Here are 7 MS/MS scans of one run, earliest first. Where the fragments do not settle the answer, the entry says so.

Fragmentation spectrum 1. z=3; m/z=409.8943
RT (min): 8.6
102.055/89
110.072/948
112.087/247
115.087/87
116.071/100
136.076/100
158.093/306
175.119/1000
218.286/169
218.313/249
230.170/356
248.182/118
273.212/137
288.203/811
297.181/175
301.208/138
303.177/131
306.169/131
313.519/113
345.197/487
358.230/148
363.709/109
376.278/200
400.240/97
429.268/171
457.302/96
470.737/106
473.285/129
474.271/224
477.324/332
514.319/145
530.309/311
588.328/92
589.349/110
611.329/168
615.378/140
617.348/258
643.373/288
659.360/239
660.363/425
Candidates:
- (tmt)-AQTSHAN(deam)LR (confident)
Annotation: 175.119 is y1, 288.203 is y2, 474.271 is y4, 611.329 is y5, 306.169 is y5++, 301.208 is b1, 429.268 is b2, 530.309 is b3, 617.348 is b4, 470.737 is b7++, 158.093 is y1-NH3, 273.212 is a1, 589.349 is a4, 110.072 is imm H, 112.087 is imm R-NH3, 230.170 is cleaved tag

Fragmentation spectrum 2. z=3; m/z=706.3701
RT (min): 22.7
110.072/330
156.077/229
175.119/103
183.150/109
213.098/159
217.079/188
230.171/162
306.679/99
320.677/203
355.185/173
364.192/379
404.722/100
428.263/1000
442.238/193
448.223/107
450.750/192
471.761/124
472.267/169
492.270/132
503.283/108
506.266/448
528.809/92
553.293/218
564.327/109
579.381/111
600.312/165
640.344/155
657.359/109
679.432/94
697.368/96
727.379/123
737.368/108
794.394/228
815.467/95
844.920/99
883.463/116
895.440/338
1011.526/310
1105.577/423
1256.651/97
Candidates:
- (tmt)-C(cam)LHSVGQPLTGHGDPVGR as its M+1 isotope (confident)
Annotation: 175.119 is y1, 428.263 is y4, 600.312 is y6, 737.368 is y7, 794.394 is y8, 895.440 is y9, 448.223 is y9++, 1105.577 is y11, 553.293 is y11++, 503.283 is b2, 640.344 is b3, 320.677 is b3++, 727.379 is b4, 364.192 is b4++, 883.463 is b6, 442.238 is b6++, 1011.526 is b7, 506.266 is b7++, 844.920 is b14++, 355.185 is b4-H2O++, 404.722 is b5-H2O++, 110.072 is imm H, 230.171 is cleaved tag

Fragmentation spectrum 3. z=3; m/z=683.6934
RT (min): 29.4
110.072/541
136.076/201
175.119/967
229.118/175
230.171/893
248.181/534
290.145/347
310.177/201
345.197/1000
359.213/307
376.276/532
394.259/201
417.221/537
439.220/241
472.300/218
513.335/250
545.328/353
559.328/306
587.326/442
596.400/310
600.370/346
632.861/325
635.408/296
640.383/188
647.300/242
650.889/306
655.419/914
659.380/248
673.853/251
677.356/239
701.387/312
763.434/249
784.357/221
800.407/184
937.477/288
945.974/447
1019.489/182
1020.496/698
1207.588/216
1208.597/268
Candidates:
- (tmt)-K(tmt)AESGWFHVEEDR as its M+1 isotope (confident)
Annotation: 175.119 is y1, 290.145 is y2, 647.300 is y5, 784.357 is y6, 394.259 is b3++, 559.328 is b6++, 632.861 is b7++, 701.387 is b8++, 937.477 is b12++, 677.356 is prec-H2O+++, 110.072 is imm H, 230.171 is cleaved tag

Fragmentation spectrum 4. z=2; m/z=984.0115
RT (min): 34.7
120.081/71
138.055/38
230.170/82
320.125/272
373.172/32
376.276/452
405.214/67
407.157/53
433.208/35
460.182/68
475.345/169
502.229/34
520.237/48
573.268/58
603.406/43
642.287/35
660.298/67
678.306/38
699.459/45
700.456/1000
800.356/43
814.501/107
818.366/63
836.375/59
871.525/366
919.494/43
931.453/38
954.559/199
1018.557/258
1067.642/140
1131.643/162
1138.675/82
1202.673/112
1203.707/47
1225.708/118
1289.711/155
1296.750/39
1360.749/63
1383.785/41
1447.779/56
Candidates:
- FGDLSSASAIM(ox)GNPQVK(tmt) (confident)
Annotation: 376.276 is y1, 475.345 is y2, 603.406 is y3, 700.456 is y4, 814.501 is y5, 871.525 is y6, 1018.557 is y7, 1131.643 is y8, 1202.673 is y9, 1289.711 is y10, 1360.749 is y11, 1447.779 is y12, 320.125 is b3, 433.208 is b4, 520.237 is b5, 678.306 is b7, 836.375 is b9, 954.559 is y7-CH4SO, 1067.642 is y8-CH4SO, 1138.675 is y9-CH4SO, 1225.708 is y10-CH4SO, 1296.750 is y11-CH4SO, 1383.785 is y12-CH4SO, 502.229 is b5-H2O, 660.298 is b7-H2O, 818.366 is b9-H2O, 931.453 is b10-H2O, 405.214 is a4, 373.172 is internal GDLS, 120.081 is imm F, 230.170 is cleaved tag

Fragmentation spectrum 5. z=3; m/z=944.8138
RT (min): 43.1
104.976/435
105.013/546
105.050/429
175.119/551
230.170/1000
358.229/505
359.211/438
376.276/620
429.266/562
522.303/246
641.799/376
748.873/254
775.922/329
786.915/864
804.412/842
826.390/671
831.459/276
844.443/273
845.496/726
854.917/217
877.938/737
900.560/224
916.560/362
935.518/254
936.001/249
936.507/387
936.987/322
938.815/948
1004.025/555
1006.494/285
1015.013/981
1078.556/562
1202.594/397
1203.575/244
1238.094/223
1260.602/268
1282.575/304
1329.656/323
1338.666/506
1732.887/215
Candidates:
- (tmt)-QAPYDNLNDK(tmt)DQELGEYLAR with a sodium ion in place of a proton (+21.982 Da) (unlocalised) (possible)
Annotation: 175.119 is y1, 522.303 is y4, 1078.556 is y9, 775.922 is y11++, 1015.013 is y15++, 1202.594 is y18++, 1238.094 is y19++, 358.229 is b1, 429.266 is b2, 804.412 is b5, 1282.575 is b9, 877.938 is b11++, 1006.494 is b13++, 1329.656 is b19++, 938.815 is prec-H2O+++, 230.170 is cleaved tag

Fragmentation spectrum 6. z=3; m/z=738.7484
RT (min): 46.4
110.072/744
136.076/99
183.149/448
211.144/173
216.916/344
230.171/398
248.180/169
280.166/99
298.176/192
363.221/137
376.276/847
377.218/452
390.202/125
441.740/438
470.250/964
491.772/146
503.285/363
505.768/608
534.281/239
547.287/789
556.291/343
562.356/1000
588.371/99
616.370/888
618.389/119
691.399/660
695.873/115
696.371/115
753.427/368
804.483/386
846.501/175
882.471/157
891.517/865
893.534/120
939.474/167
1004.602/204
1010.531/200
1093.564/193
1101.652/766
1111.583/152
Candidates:
- (tmt)-C(cam)LIHEGATPISLEWK(tmt) as its M+2 isotope (confident)
Annotation: 376.276 is y1, 562.356 is y2, 691.399 is y3, 804.483 is y4, 891.517 is y5, 1004.602 is y6, 1101.652 is y7, 390.202 is b1, 503.285 is b2, 616.370 is b3, 753.427 is b4, 377.218 is b4++, 882.471 is b5, 441.740 is b5++, 470.250 is b6++, 1010.531 is b7, 505.768 is b7++, 1111.583 is b8, 556.291 is b8++, 1093.564 is b8-H2O, 547.287 is b8-H2O++, 695.873 is b11-H2O++, 588.371 is a3, 183.149 is internal PI-CO, 211.144 is internal PI, 280.166 is internal PIS-H2O, 298.176 is internal PIS, 110.072 is imm H, 230.171 is cleaved tag, 696.371 is b11-H2O++ M+1

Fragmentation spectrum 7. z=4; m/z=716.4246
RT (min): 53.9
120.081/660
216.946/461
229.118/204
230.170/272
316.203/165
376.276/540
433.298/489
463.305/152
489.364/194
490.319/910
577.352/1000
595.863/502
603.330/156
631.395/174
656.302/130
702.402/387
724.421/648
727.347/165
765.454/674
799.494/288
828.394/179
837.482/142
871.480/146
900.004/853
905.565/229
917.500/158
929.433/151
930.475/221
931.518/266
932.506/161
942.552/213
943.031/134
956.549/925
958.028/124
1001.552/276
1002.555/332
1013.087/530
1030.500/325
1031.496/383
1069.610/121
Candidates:
- (tmt)-LDVEFK(tmt)PLEPDGILLFSGGK(tmt) as its M+1 isotope (confident)
Annotation: 376.276 is y1, 433.298 is y2, 490.319 is y3, 577.352 is y4, 724.421 is y5, 595.863 is b6++, 765.454 is b9++, 900.004 is b12++, 956.549 is b13++, 1013.087 is b14++, 229.118 is internal VE, 120.081 is imm F, 230.170 is cleaved tag

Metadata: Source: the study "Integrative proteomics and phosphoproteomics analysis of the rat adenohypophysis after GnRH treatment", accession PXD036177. Sample source (organism): Rattus norvegicus. Recorded for this sample: material: adenohypophysis; multiplexed conditions: negative control and GnRH (gonadorelin) treated. Digestion of the proteins employed trypsin. Note that the data were acquired on Q Exactive HF with HCD fragmentation.